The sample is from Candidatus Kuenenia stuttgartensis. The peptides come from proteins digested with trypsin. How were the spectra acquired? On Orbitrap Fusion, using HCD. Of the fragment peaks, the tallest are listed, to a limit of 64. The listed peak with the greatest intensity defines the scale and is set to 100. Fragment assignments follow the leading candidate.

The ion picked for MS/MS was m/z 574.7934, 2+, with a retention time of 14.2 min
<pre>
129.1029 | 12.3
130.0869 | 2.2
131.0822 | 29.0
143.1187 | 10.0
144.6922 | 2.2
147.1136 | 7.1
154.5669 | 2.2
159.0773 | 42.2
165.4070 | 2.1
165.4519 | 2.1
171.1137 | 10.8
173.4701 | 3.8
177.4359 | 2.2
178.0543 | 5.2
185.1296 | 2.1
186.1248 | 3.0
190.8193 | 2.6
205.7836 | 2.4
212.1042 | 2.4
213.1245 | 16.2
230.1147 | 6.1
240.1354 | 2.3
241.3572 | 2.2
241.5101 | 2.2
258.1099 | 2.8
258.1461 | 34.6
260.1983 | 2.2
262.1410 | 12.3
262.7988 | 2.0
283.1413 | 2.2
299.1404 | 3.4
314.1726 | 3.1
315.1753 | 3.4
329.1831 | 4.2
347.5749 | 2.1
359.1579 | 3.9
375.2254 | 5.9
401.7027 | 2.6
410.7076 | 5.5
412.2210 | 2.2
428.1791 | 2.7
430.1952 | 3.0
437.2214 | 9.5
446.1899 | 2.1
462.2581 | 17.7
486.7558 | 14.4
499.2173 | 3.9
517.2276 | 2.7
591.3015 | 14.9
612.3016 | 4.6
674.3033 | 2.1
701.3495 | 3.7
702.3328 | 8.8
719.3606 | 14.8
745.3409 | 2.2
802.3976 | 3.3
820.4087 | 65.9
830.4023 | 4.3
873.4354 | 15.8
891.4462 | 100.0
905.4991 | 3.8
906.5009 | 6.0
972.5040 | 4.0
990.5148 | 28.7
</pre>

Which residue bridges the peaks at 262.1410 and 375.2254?
The match is leucine or isoleucine (L/I): gap 113.0844, residue mass 113.0841.

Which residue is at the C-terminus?
That is lysine (K).

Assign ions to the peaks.
y1-H2O (129.10), y1-NH3 (130.09), a2 (131.08), int. AV-CO (143.12), y1 (147.11), b2 (159.08), int. AV (171.11), int. TQ-H2O (212.10), int. TQ (230.11), b3-H2O (240.14), int. QE (258.11), b3 (258.15), y2 (262.14), b4 (329.18), int. TQE (359.16), y3 (375.23), y7-H2O++ (401.70), y7++ (410.71), b5-H2O (412.22), int. ATQE (430.20), y8-H2O++ (437.22), int. TQES (446.19), y4 (462.26), y9-H2O++ (486.76), y5 (591.30), y6-H2O (701.35), y6-NH3 (702.33), y6 (719.36), y7-H2O (802.40), y7 (820.41), y8-H2O (873.44), y8 (891.45), y9-H2O (972.50), y9 (990.51)

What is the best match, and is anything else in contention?
1. SAVATQESIDK [confident]

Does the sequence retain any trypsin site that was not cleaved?
It has none.

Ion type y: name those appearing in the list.
y1, y2, y3, y4, y5, y6, y7, y8 and y9.

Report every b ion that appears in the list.
b2, b3 and b4.